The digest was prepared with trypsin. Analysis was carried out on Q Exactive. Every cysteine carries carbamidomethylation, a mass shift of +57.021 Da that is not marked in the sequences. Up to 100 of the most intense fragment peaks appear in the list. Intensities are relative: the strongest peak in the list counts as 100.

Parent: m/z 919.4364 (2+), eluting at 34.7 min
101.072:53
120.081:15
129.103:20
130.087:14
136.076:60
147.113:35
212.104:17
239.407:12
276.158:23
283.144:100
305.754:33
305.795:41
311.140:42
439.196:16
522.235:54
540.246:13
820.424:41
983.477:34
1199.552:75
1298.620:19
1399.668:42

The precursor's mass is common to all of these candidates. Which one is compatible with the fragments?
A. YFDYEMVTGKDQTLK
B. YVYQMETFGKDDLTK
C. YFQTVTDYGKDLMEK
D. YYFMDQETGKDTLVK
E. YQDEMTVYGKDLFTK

Answer: C (YFQTVTDYGKDLMEK). Count the b and y ions that match: 2 for A, 1 for B, 10 for C, 1 for D and 1 for E.

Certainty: 99%
Fragment annotation: 147.113 (y1+) | 276.158 (y2+) | 820.424 (y7+) | 983.477 (y8+) | 1199.552 (y10+) | 1298.620 (y11+) | 1399.668 (y12+) | 311.140 (b2+) | 439.196 (b3+) | 540.246 (b4+) | 129.103 (y1-H2O+) | 130.087 (y1-NH3+) | 522.235 (b4-H2O+) | 283.144 (a2+) | 101.072 (immonium Q) | 120.081 (immonium F) | 136.076 (immonium Y)